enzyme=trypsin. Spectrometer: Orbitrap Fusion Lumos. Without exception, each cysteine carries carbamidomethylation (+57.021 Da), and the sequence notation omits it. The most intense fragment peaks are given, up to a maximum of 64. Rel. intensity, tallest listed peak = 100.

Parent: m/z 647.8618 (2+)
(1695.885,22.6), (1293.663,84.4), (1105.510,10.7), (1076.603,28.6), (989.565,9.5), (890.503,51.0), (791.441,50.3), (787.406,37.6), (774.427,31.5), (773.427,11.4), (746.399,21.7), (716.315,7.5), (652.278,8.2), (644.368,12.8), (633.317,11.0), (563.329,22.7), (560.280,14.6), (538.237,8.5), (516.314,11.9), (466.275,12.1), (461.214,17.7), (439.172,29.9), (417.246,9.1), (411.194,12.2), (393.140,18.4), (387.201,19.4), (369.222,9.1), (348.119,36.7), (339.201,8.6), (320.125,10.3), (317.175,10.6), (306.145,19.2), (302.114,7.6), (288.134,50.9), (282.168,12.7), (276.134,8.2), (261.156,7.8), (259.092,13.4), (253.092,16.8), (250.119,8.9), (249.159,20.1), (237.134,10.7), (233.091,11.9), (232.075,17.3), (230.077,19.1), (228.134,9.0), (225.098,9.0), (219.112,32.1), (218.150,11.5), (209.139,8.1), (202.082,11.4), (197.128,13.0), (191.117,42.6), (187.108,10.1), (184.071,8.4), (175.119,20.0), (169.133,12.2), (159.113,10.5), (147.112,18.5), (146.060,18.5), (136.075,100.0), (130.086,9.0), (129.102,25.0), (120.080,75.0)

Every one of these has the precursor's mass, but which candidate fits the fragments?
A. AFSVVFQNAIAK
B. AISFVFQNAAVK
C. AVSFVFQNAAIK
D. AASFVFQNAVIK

A. Count the b and y ions that match: 10 for A, 1 for B, 5 for C and 1 for D.

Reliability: 0.99
What each peak is: 120.080: F immonium | 129.102: y1-18 | 130.086: y1-17 | 147.112: y1 | 191.117: a2 | 218.150: y2 | 219.112: b2 | 288.134: b3-18 | 306.145: b3 | 387.201: b4-18 | 461.214: internal FQNA | 516.314: y5 | 644.368: y6 | 774.427: y7-17 | 791.441: y7 | 890.503: y8 | 989.565: y9 | 1076.603: y10